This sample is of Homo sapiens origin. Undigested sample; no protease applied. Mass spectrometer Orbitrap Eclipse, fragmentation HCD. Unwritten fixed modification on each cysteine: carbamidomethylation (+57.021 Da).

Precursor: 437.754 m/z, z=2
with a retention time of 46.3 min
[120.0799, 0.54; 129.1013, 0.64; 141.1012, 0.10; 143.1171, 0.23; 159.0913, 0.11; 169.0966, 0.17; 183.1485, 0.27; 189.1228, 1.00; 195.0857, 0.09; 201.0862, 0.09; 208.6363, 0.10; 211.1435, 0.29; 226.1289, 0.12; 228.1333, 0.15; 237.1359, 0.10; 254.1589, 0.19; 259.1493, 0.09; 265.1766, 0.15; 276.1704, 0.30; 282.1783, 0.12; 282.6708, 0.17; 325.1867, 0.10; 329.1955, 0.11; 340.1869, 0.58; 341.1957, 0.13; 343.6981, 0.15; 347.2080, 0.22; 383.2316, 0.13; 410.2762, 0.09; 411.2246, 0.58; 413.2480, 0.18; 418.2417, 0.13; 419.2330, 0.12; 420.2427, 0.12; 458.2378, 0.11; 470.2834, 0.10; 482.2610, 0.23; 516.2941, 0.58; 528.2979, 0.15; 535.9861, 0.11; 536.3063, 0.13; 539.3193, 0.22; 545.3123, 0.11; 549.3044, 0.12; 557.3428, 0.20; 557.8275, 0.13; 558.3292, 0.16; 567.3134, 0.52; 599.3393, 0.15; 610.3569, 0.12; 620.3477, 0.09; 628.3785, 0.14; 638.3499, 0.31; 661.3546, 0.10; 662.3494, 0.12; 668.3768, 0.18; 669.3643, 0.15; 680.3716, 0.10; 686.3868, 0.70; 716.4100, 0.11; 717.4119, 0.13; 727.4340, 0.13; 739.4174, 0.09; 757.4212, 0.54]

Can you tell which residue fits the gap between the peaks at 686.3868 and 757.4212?
For a gap of 71.0344, the match is alanine (A), with residue mass 71.0371.

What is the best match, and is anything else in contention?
{"FKAPLEAV": "confident"}

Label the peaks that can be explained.
120.0799 = imm(F), 189.1228 = y2, 276.1704 = b2, 282.1783 = int(APL), 329.1955 = b3-H2O, 340.1869 = int(PLE), 343.6981 = b6²⁺, 347.2080 = b3, 410.2762 = int(KAPL), 411.2246 = int(APLE), 528.2979 = y5, 557.3428 = b5, 599.3393 = y6, 668.3768 = b6-H2O, 669.3643 = b6-NH3, 686.3868 = b6, 727.4340 = y7, 739.4174 = b7-H2O, 757.4212 = b7

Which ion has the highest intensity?
The signal at m/z 189.1228 corresponds to y2, namely the last 2 residues (AV), charge 1+.

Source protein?
Secretoglobin family 1D member 1 (SCGB1D1, O95968), residues 49 to 56.

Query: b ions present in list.
b2, b3, b5, b6 and b7.